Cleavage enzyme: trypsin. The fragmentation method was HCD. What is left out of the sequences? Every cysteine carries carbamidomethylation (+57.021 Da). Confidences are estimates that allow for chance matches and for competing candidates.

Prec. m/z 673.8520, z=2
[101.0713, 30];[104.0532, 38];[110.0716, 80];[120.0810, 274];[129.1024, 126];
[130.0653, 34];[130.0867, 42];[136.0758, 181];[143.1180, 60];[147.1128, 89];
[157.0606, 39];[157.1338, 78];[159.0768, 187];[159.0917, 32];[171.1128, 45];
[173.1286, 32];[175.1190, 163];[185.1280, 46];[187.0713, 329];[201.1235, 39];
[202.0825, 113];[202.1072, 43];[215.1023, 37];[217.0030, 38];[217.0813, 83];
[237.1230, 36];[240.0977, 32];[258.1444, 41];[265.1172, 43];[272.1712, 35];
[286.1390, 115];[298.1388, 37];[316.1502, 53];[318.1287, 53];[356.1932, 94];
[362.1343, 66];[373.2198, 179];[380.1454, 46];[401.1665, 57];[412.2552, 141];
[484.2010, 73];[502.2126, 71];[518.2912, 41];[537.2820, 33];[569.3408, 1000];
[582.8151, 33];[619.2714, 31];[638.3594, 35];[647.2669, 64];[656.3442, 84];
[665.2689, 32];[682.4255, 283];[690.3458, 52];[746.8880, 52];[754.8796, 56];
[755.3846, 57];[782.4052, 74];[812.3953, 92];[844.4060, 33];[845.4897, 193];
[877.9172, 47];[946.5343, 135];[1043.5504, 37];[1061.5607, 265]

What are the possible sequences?
DAVDTYIPVPTR - 0.99

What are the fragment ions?
y1 at 175.1190; y3 at 373.2198; y5 at 569.3408; y6 at 682.4255; y7 at 845.4897; y8 at 946.5343; y9 at 1061.5607; b2 at 187.0713; b3 at 286.1390; b4 at 401.1665; b5 at 502.2126; y3-NH3 at 356.1932; y9-H2O at 1043.5504; b5-H2O at 484.2010; b6-H2O at 647.2669; a2 at 159.0768; a3 at 258.1444; internal-AV-CO at 143.1180; internal-AV at 171.1128; internal-VD at 215.1023; internal-DT at 217.0813; internal-TY-CO at 237.1230; internal-TY at 265.1172; internal-VDT-H2O at 298.1388; internal-VDT at 316.1502; internal-DTY-H2O at 362.1343; internal-DTY at 380.1454; imm. Y at 136.0758

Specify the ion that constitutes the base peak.
For m/z 569.3408, the assignment is y5: the last 5 residues (PVPTR), charge 1+.

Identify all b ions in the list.
b2, b3, b4 and b5.

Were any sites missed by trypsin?
No, none.